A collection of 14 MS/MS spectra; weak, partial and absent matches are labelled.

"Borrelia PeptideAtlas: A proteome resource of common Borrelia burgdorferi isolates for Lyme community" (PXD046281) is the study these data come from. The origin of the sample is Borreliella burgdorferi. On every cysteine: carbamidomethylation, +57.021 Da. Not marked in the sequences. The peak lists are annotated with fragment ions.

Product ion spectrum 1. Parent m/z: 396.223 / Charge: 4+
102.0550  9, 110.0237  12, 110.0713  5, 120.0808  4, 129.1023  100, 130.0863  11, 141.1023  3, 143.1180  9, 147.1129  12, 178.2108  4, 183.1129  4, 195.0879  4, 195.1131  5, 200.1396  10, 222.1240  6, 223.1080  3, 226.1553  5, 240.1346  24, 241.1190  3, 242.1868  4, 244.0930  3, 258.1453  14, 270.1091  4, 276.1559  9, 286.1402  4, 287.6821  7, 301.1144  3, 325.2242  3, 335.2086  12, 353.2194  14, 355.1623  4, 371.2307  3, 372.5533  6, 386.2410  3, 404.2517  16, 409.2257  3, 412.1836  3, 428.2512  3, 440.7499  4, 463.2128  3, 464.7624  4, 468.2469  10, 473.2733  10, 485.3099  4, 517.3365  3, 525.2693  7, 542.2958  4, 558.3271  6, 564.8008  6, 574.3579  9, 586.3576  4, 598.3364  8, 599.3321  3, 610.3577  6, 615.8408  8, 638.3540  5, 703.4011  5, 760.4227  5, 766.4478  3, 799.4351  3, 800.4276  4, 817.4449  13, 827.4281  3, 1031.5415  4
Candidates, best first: no reliable match

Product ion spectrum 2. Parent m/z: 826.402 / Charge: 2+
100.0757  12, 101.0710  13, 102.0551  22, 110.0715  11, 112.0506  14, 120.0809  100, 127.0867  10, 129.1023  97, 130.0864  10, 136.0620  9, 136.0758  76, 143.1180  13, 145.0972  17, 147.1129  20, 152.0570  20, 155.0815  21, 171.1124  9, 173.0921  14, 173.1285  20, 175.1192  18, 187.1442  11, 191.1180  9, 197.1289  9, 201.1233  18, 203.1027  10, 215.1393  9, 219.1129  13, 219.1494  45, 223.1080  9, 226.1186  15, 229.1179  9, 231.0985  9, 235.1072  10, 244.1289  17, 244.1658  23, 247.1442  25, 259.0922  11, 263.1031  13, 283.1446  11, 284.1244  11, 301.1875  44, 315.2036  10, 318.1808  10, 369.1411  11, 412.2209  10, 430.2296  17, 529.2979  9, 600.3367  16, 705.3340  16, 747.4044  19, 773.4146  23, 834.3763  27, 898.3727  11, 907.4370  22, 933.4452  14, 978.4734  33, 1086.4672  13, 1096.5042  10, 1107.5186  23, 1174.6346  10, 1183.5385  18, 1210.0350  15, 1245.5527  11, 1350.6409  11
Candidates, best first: no reliable match

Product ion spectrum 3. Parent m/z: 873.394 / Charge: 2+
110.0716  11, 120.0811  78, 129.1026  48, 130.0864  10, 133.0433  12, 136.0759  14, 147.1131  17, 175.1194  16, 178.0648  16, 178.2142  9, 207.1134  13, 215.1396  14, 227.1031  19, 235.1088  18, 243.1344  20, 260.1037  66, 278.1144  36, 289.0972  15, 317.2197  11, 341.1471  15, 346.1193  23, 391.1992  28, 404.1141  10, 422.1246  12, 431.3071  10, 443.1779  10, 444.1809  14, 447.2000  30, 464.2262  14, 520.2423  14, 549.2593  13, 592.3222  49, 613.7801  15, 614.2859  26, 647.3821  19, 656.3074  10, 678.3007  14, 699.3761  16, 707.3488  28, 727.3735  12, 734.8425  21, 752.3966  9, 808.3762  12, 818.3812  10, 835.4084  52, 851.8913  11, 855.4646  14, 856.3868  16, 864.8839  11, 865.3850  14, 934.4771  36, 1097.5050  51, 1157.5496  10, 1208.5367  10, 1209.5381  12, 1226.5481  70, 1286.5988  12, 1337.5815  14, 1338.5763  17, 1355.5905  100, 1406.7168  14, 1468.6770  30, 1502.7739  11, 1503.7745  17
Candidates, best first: no peptide assigned

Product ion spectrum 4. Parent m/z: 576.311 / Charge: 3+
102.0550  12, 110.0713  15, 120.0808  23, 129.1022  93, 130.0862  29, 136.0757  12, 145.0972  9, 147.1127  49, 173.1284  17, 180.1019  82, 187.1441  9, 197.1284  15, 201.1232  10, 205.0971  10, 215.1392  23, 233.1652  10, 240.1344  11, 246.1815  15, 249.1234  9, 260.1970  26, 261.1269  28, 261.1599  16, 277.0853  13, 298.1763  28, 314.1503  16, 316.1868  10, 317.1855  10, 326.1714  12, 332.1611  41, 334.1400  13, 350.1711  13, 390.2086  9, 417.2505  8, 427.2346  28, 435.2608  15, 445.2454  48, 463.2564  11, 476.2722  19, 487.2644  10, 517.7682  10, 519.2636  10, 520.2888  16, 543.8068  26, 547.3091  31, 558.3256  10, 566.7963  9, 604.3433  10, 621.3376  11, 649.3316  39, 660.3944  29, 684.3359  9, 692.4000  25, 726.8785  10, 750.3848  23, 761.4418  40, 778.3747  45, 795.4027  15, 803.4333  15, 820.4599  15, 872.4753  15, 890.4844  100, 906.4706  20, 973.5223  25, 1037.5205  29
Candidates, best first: none found

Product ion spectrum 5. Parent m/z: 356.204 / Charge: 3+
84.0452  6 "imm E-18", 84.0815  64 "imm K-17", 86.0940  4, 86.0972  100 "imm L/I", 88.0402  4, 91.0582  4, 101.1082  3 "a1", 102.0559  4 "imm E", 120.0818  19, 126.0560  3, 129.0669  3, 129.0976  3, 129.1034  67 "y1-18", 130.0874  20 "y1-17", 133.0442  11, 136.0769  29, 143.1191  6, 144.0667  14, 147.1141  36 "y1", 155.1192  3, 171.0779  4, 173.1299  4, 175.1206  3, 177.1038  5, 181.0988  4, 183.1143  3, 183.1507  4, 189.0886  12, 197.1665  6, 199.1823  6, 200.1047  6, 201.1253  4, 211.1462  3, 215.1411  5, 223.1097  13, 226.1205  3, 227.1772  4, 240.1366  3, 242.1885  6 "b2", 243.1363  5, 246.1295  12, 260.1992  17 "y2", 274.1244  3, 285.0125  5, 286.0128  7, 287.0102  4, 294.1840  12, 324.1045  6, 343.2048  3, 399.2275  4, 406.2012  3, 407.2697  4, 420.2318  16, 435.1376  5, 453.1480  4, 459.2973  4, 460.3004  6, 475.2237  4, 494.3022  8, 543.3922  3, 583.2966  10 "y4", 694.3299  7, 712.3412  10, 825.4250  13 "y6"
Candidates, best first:
- KLEIRS(+79.97)LK (confident)
Modifications: phosphorylation on S6
Explained intensity: 51%
Bonds covered: 4 of 7

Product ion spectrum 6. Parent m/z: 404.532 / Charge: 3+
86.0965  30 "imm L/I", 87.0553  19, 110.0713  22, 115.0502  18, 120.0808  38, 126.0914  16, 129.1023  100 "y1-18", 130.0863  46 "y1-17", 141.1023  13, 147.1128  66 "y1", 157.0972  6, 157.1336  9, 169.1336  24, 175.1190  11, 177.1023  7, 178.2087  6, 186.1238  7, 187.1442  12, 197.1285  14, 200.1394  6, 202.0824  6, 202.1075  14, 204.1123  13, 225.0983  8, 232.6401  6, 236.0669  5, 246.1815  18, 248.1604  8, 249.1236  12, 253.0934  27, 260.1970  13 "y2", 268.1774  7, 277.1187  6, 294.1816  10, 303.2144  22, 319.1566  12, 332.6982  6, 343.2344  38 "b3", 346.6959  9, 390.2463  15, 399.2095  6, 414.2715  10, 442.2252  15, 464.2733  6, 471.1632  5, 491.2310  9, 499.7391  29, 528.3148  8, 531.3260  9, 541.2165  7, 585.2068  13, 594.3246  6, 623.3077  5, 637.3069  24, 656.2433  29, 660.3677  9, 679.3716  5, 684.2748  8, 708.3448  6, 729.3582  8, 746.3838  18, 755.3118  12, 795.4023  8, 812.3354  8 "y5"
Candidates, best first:
- KLTGT(+79.97)Y(+79.97)KLK (tentative)
- KLT(+79.97)GTY(+79.97)KLK (doubtful)
- KLT(+79.97)GT(+79.97)YKLK (doubtful)
Positional isomers that this scan does not fully resolve.

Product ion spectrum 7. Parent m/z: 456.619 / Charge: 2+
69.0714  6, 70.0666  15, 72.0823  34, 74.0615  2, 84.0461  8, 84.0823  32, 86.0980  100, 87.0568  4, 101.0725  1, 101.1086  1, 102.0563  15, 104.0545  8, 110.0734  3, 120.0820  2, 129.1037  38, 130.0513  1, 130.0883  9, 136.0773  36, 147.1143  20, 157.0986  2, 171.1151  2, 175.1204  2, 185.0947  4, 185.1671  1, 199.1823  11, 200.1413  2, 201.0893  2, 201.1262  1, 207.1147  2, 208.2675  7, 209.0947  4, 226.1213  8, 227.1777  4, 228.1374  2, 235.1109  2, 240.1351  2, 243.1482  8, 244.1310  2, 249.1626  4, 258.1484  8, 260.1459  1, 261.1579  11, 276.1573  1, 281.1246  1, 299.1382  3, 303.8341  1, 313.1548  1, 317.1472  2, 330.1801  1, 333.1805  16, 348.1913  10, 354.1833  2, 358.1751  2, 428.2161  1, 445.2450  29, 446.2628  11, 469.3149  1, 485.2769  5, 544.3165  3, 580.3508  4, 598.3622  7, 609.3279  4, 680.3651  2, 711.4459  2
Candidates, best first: unidentified

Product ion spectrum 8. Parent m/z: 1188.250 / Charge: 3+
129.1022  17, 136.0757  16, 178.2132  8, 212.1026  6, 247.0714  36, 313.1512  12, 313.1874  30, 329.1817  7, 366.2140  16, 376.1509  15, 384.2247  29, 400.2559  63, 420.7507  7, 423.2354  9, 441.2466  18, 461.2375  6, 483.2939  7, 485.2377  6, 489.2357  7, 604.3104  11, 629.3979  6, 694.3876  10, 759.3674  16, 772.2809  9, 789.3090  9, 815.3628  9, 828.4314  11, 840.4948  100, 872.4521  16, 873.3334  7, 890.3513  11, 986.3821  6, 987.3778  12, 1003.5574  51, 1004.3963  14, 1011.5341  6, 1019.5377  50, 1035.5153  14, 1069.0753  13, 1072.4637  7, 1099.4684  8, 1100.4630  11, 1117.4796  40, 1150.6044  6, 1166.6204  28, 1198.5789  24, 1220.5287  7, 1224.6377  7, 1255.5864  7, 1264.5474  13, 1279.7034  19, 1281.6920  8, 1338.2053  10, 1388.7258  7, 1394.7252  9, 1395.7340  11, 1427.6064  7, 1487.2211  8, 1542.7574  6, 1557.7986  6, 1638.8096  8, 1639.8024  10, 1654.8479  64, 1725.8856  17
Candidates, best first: unknown

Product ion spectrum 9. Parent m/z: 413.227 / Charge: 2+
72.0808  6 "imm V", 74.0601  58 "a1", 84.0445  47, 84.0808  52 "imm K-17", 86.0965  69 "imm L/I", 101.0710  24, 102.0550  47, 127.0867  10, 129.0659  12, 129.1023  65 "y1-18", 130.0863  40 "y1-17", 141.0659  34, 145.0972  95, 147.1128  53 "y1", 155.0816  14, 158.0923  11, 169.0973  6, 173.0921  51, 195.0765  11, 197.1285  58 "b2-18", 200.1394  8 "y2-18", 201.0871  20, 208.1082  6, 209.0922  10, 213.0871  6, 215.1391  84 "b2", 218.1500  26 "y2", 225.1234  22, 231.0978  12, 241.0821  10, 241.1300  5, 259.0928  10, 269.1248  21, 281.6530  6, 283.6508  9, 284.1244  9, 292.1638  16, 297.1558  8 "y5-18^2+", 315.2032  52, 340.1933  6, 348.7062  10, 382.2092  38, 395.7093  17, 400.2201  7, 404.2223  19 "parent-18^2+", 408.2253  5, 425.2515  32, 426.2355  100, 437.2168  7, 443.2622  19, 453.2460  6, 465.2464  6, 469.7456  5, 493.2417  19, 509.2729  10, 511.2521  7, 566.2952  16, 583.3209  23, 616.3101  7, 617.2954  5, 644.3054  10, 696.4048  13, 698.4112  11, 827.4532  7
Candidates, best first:
- TIIT(+79.97)VAK (fairly confident)
Modifications: phosphorylation on T4
Explained intensity: 36%
Bonds covered: 3 of 6

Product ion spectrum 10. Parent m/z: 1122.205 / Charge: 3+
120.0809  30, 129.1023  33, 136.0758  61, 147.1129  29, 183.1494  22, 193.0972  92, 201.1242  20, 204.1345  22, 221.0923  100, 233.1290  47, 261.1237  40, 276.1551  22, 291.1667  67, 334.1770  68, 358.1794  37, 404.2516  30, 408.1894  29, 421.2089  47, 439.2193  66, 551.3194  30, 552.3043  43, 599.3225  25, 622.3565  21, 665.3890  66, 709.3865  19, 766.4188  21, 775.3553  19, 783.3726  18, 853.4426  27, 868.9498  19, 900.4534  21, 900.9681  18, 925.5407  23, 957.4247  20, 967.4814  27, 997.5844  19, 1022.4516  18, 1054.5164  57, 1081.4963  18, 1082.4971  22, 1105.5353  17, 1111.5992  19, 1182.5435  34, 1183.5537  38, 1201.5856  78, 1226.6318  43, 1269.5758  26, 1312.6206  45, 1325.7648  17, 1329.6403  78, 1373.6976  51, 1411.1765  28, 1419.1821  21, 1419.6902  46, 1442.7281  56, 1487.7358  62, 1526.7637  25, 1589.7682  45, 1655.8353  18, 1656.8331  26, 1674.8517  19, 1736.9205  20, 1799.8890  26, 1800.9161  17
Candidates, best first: unknown

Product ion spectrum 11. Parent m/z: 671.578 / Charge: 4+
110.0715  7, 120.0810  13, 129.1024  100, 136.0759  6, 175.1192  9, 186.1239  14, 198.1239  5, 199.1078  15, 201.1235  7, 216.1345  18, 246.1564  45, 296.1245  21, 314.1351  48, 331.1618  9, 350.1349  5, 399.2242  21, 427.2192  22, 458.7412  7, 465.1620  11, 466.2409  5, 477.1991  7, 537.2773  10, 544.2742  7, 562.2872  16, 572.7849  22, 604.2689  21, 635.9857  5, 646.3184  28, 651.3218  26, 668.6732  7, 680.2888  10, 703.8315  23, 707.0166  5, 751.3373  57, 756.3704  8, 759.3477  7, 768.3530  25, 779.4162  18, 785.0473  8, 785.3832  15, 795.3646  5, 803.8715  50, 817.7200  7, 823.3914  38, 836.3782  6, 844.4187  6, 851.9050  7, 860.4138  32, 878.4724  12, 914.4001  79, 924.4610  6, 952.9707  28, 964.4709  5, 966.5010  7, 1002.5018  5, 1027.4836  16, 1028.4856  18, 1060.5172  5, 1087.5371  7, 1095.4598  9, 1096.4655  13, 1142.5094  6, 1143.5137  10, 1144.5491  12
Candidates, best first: not identified

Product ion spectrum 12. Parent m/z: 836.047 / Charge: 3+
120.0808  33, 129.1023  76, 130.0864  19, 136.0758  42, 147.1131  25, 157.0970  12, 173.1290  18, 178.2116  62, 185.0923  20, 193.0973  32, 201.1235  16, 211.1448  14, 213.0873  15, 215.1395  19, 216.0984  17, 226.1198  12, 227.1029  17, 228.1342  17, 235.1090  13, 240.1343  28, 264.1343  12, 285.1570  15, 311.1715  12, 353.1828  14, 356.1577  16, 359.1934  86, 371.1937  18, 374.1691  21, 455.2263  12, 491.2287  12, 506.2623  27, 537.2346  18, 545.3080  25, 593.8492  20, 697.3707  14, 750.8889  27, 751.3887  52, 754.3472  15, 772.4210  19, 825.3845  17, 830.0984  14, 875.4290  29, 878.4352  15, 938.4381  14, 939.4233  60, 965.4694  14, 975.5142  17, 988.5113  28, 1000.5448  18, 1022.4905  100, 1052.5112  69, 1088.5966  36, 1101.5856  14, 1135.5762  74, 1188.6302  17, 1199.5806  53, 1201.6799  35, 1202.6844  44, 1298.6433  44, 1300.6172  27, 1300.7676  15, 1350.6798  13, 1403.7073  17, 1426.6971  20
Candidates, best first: unknown

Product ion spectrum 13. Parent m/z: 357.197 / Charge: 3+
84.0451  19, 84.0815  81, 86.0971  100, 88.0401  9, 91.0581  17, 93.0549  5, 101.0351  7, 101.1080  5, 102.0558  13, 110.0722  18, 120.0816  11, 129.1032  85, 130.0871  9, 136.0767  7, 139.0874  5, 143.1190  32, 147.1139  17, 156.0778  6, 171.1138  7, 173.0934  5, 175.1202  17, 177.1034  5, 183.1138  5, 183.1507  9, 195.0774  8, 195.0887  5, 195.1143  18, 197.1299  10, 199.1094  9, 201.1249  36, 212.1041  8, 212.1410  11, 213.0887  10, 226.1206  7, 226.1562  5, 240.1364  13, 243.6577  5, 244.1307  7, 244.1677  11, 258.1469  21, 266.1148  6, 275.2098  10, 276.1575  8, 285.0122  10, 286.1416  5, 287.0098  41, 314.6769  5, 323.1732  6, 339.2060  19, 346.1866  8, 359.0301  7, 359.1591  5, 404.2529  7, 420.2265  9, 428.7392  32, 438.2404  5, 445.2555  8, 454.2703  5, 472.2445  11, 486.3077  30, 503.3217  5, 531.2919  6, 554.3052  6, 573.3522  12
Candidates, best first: unidentified

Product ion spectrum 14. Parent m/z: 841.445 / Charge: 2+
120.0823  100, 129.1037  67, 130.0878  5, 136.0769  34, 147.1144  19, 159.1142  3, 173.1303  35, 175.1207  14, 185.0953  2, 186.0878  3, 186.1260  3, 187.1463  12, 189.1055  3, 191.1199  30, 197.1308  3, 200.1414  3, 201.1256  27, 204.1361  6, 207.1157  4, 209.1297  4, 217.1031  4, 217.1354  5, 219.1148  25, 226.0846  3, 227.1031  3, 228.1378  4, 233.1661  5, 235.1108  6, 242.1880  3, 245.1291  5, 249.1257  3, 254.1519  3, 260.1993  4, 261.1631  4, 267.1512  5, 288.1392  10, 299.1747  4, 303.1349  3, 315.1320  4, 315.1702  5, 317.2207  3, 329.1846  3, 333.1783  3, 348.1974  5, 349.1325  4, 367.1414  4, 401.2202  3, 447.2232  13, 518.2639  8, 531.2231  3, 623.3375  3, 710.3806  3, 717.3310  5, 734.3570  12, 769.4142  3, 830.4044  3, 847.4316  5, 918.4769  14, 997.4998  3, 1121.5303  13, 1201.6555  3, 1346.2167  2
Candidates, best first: unidentified